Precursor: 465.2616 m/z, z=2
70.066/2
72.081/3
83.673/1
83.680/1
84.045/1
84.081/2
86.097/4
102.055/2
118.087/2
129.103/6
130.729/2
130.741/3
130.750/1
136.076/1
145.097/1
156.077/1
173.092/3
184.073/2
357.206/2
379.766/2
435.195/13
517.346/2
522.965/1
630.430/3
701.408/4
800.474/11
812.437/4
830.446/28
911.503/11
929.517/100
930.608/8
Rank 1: EARVERAV (confidence 0.50) or VEVRRGDV (confidence 0.20)
Another sequence also explains some of the peaks.
Peak labels, assuming the first: 929.52 = parent; 800.47 = y7; 812.44 = b7; 72.08 = Imm-V; 173.09 = a2; 118.09 = y1; 102.06 = a1; 84.05 = Imm-E-H2O

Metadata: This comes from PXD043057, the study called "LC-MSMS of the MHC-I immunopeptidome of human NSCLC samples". The sample derives from Homo sapiens. Take into account that no protease digestion was applied to these peptides. Source instrument: orbitrap.